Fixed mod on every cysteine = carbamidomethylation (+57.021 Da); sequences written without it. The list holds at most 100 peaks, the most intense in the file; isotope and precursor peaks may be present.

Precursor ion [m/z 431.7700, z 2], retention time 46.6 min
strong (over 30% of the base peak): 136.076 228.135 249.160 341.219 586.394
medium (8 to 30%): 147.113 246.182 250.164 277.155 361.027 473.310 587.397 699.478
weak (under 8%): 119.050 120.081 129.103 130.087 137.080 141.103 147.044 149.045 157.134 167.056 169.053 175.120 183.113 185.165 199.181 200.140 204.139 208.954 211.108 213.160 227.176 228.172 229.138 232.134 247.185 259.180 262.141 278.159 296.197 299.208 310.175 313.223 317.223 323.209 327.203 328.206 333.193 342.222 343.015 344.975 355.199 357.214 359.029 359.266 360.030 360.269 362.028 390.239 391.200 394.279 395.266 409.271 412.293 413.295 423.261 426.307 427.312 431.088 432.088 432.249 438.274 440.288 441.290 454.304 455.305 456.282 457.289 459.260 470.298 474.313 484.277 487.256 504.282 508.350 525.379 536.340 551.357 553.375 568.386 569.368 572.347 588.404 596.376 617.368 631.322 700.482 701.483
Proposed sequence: YILNLVK
Estimated probability: 90%
PTMs: none
Mass error: -8.0 ppm
Bond coverage: 6 of 6
Protein: T-complex protein 1 subunit delta (CCT4, P50991)
Residues: 282-288
Order taken from the database: none
Peak assignments: 136.08 -> imm Y, 249.16 -> a2, 586.39 -> y5, 341.22 -> internal ILN, 228.14 -> internal LN, 699.48 -> y6, 587.40 -> y5 13C, 246.18 -> y2, 473.31 -> y4, 147.11 -> y1, 277.16 -> b2, 250.16 -> a2 13C, 359.27 -> y3, 342.22 -> internal ILN 13C, 700.48 -> y6 13C, 137.08 -> imm Y 13C, 440.29 -> internal LNLV, 129.10 -> y1-H2O, 130.09 -> y1-NH3, 327.20 -> internal NLV, 200.14 -> internal LN-CO, 454.30 -> internal ILNL, 229.14 -> internal LN 13C, 456.28 -> y4-NH3, 474.31 -> y4 13C, 227.18 -> internal IL, 588.40 -> y5 13C2, 185.17 -> internal LV-CO, 228.17 -> y2-H2O, 247.19 -> y2 13C, 569.37 -> y5-NH3, 360.27 -> y3 13C, 441.29 -> internal LNLV 13C, 199.18 -> internal IL-CO, 278.16 -> b2 13C, 701.48 -> y6 13C2, 423.26 -> precursor-NH3^2, 455.31 -> internal ILNL 13C, 213.16 -> internal LV, 504.28 -> b4, 617.37 -> b5, 390.24 -> b3, 328.21 -> internal NLV 13C, 457.29 -> y4-NH3 13C, 487.26 -> b4-NH3

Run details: The sample was taken from Homo sapiens. Tandem mass spectra were obtained by HCD.